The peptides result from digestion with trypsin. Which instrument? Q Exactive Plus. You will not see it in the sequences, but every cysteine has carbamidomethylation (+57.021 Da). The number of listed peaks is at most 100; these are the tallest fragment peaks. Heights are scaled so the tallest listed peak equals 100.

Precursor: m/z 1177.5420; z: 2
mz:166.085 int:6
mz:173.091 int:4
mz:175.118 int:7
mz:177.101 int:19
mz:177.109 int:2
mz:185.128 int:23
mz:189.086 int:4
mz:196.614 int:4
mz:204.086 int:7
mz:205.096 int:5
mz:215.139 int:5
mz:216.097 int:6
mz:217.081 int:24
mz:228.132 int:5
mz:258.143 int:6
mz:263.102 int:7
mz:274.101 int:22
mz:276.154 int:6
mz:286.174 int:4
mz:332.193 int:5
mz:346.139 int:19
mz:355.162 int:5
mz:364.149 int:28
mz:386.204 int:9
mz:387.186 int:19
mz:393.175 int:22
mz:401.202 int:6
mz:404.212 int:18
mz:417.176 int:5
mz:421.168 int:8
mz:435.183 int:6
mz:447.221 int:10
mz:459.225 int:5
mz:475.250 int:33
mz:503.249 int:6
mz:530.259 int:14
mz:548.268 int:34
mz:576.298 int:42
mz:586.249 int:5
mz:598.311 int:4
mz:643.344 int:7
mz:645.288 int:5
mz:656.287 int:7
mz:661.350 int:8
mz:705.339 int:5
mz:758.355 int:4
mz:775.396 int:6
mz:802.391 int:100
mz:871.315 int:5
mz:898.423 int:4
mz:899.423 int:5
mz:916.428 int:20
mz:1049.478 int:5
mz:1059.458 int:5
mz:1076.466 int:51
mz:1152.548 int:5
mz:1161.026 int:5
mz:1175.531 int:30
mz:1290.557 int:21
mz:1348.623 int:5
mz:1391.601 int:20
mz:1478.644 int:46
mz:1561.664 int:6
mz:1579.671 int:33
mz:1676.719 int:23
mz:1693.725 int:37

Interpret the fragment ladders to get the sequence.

The precursor ion at m/z 1177.5420 carries charge 2+, so its neutral mass is 2353.069 Da.

y series, reading in from the C-terminus, initial value water plus a proton (19.018):
y2 276.154: +257.136 = a gap consistent with A + W, or E + K, or R + T
y3 404.212: +128.058 = Q
y4 475.250: +71.038 = A
y5 576.298: +101.048 = T
y6 705.339: +129.041 = E
y7 802.391: +97.052 = P
y8 916.428: +114.037 = N
y9 1076.466: +160.038 = C(+57.02)
y10 1175.531: +99.065 = V
y11 1290.557: +115.026 = D
y12 1391.601: +101.044 = T
y13 1478.644: +87.043 = S
y15 1693.725: +215.081 = a gap consistent with N + T, or Q + S
What remains between the final y ion and the whole peptide (MH+)? 660.35 = an unresolved gap

Reading the b ions from the N-terminus, with a proton (1.007) as the start:
b2 185.128: +184.121 = a gap consistent with A + L/I
b3 332.193: +147.065 = F
b4 447.221: +115.028 = D
b5 548.268: +101.047 = T
b6 661.350: +113.082 = L/I
b7 775.396: +114.046 = N

Across the two ladders, b 775.396 to the complement of y 1478.644: 101.04 = T

Reading, N- to C-terminus: <184.121>FDTLNTSTDVCNPETAQ<257.136> (unresolved stretches are given as masses). Each L may be isoleucine.

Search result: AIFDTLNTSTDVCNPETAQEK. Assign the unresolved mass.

The gap of 184.121 is AI, calculated 184.121.
The gap of 257.136 is EK, calculated 257.138.
Peptide mass: 2353.074 Da (calculated).

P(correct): 99%
Labelled peaks: 276.154: y2+ | 404.212: y3+ | 475.250: y4+ | 576.298: y5+ | 705.339: y6+ | 802.391: y7+ | 916.428: y8+ | 1076.466: y9+ | 1175.531: y10+ | 1290.557: y11+ | 1391.601: y12+ | 1478.644: y13+ | 1579.671: y14+ | 1693.725: y15+ | 185.128: b2+ | 332.193: b3+ | 447.221: b4+ | 548.268: b5+ | 661.350: b6+ | 775.396: b7+ | 258.143: y2-H2O+ | 386.204: y3-H2O+ | 387.186: y3-NH3+ | 898.423: y8-H2O+ | 1561.664: y14-H2O+ | 1676.719: y15-NH3+ | 530.259: b5-H2O+ | 643.344: b6-H2O+ | 173.091: int TA | 189.086: int TS | 215.139: int TL | 216.097: int NT | 217.081: int DT | 228.132: int LN | 263.102: int FD | 346.139: int FDT-H2O | 364.149: int FDT | 656.287: int PETAQE